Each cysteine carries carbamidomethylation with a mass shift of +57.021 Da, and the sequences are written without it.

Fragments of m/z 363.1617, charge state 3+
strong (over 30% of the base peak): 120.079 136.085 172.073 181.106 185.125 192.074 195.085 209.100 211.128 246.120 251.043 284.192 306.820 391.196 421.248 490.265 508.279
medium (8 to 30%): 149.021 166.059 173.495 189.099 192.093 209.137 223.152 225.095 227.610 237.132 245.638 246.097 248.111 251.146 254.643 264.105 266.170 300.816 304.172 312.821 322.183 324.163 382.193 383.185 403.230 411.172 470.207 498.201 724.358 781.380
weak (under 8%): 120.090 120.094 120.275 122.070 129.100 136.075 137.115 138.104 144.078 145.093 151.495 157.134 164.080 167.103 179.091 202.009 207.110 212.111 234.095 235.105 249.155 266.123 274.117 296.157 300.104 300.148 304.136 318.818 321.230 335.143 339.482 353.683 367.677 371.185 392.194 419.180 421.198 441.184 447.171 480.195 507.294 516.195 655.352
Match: AHGS(ph)FSHVR(+10)
Match confidence: very high
Formula: C37[13C]6H65N12[15N]4O15P; Matched intensity: 50%; Protein's organism: Homo sapiens; Neutral mass: 1086.463 Da
Fragment annotation: 120.079 is immonium F | 181.106 is a2 | 185.125 is y1 | 195.085 is internal HG | 207.110 is internal FS-CO | 209.100 is b2 | 209.137 is internal HV-CO | 211.128 is y3 2+ | 225.095 is internal SH | 235.105 is internal FS | 237.132 is internal HV | 245.638 is y4-H2O 2+ | 248.111 is b3-H2O | 254.643 is y4 2+ | 266.123 is b3 | 284.192 is y2 | 324.163 is internal SHV | 335.143 is b4-H3PO4 | 339.482 is y8 3+ | 391.196 is y7-H3PO4 2+ | 421.248 is y3 | 490.265 is y4-H2O | 508.279 is y4 | 655.352 is y5 | 781.380 is y7-H3PO4

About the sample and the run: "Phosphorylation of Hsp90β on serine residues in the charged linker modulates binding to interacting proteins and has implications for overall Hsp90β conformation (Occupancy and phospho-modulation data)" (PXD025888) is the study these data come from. Organism: Homo sapiens. MS used: Orbitrap Fusion.